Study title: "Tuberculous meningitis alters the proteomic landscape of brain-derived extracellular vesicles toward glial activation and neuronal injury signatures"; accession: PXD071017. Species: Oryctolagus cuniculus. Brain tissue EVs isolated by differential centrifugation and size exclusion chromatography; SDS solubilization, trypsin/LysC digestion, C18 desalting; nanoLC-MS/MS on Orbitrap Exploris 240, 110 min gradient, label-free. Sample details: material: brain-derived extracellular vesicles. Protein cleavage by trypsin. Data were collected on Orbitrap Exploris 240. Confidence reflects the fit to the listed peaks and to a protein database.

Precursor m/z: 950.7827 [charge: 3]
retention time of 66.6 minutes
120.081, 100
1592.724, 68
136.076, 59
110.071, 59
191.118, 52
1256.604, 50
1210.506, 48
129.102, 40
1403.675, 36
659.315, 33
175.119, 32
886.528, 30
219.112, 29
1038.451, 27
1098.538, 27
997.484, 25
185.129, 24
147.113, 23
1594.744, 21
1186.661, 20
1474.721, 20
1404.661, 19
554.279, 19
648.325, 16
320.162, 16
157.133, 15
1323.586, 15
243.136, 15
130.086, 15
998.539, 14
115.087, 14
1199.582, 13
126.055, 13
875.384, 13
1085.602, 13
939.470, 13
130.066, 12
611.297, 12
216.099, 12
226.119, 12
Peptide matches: {"AFTSQAVATMHLPATIGDYTDFYSSR": 0.90}
Modifications: none
Formula: C127H188N32O41S
Theoretical neutral mass: 2849.3330 Da
Share of listed intensity explained: 51%
Protein match: Fumarylacetoacetase (FAH, G1SM91)
Taxon: Oryctolagus cuniculus
Residues whose order the peaks leave open: A1-F2, S4-L12, P13-T15, G17-D18, T20-D21, F22-S25
Peak assignments: 120.081 imm(F), 1592.724 y_14, 136.076 imm(Y), 110.071 imm(H), 191.118 a_2, 1210.506 y_10, 659.315 y_5, 175.119 y_1, 219.112 b_2, 1038.451 y_8, 320.162 b_3, 1323.586 y_11, 875.384 y_7, 216.099 internal-SQ